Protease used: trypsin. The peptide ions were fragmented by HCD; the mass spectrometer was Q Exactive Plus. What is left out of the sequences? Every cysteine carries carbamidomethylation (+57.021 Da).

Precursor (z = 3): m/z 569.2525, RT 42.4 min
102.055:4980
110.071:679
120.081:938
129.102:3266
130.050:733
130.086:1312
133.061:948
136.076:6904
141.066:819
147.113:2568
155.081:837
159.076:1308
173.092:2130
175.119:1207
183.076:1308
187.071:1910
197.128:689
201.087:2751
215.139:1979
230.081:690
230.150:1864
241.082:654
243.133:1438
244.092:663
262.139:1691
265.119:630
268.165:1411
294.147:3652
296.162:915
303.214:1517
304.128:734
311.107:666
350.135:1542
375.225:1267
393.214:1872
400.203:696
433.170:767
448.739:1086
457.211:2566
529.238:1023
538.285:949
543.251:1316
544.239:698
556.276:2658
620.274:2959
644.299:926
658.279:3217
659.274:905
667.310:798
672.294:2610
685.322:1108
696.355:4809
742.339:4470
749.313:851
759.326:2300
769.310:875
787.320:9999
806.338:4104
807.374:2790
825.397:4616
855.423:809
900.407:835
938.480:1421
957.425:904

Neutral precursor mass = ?
1704.736 Da, obtained as 3 × (m/z − 1.00728).

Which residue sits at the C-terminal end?
K, lysine.

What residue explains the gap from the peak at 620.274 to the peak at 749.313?
The separation is 129.039, consistent with glutamate (E) at residue mass 129.043.

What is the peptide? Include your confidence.
DQREEELGEYYM(+15.99)K
Estimated confidence: secure, 99%

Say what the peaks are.
787.320 [b6] | 136.076 [Y immonium] | 102.055 [E immonium] | 742.339 [y6-CH4SO] | 806.338 [y6] | 294.147 [y2] | 129.102 [y1-H2O] | 658.279 [b5] | 620.274 [y4] | 556.276 [y4-CH4SO] | 147.113 [y1] | 457.211 [y3] | 759.326 [a6] | 393.214 [y3-CH4SO] | 230.150 [y2-CH4SO] | 350.135 [int(GEY)] | 543.251 [int(QREE)] | 130.086 [y1-NH3] | 685.322 [y5-CH4SO] | 529.238 [b4] | 957.425 [b8] | 769.310 [b6-H2O] | 749.313 [y5] | 900.407 [b7] | 855.423 [y7-CH4SO] | 544.239 [int(REEE)] | 244.092 [b2] | 265.119 [b4++]
Looks chimeric with: EAIEGTYIDK (2+, m/z 569.79): 201.087 [b2] | 262.139 [y2] | 375.225 [y3] | 538.285 [y4] | 696.355 [y6] | 825.397 [y7] | 938.480 [y8]